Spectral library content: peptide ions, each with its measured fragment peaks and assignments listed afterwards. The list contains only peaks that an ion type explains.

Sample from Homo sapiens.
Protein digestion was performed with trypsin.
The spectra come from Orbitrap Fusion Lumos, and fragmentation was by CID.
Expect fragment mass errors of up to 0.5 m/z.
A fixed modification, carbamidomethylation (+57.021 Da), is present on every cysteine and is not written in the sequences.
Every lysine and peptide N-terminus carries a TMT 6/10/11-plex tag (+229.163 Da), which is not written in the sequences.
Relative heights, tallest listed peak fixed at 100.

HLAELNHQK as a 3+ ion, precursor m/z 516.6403
321.3	27	y3^2
340.7	8	b4^2
367.1	4	b1
376.3	34	y1
377.4	2	y1+i
378.2	7	y4^2
397.2	6	b5^2
434.8	12	y5^2
454.4	9	b6^2
462.4	15	b2-H2O
487.2	9	y2-NH3
504.4	47	y2
511.0	100	p-H2O^3
522.9	5	b7^2
551.3	4	b3
578.3	8	b8-NH3^2 or b8-H2O^2
587.0	27	b8^2
591.4	5	y8^2
641.5	12	y3
680.3	24	b4
681.3	4	b4+i
755.5	3	y4
793.4	9	b5
907.5	21	b6
908.6	6	b6+i
Assignment confidence: 0.99

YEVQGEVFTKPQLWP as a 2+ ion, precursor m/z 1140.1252
522.3	4	b2
525.3	4	y4-H2O
621.3	2	b3
749.3	3	b4
806.4	3	b5
820.5	13	b10^2
933.0	17	b12^2
935.5	9	b6
989.6	51	b13^2
997.6	3	y6
1034.6	9	b7
1082.8	100	b14^2
1181.6	4	b8
1182.6	1	b8+i
1245.6	2	y8
1264.6	1	b9-H2O
1282.7	3	b9
1283.7	1	b9+i
1344.8	3	y9
1530.9	3	y11
1622.0	2	b10-H2O
1640.0	12	b10
1641.1	2	b10+i
Assignment confidence: 0.99

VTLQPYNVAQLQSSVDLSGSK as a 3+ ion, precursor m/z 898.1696
376.2	37	y1
463.3	32	y2
464.3	11	y2+i
502.3	14	y3-H2O
520.3	100	y3
521.3	24	y3+i
543.4	11	b3
573.0	41	b8^2
589.3	14	y4-H2O
607.4	69	y4
671.4	73	b4
672.6	49	b10^2
720.4	19	y5
721.4	8	y5+i
729.3	97	b11^2
793.3	13	b12^2
817.4	10	y6-H2O
835.5	49	y6
929.9	11	b15^2
931.4	8	b6
934.5	13	y7
935.5	10	y7+i
1021.7	18	y8
1022.6	12	y8+i
1043.8	60	b17^2
1086.9	21	b18^2
1108.7	21	y9
1109.7	12	y9+i
1144.6	18	b8
1215.7	17	b9
1216.7	14	b9+i
1343.8	17	b10
1344.7	14	b10+i
1456.9	13	b11
Assignment confidence: 0.99

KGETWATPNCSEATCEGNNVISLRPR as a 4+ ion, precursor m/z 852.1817
387.5	35	b3^2
438.0	26	b4^2
531.0	57	b5^2
563.6	44	y10^2
566.6	100	b6^2
611.4	20	y5-NH3
628.3	11	y5
722.4	15	b9^2
724.4	17	y6-NH3
725.7	47	y19^3
741.5	9	y6
758.4	14	y13^2
802.6	15	b10^2
874.5	9	b4
902.0	23	y16^2
910.7	21	b12^2
1060.5	11	b5
1078.1	35	b25^3
1131.6	15	b6
1232.8	22	b7
1233.7	20	b7+i
1317.4	15	y23^2
Assignment confidence: 0.99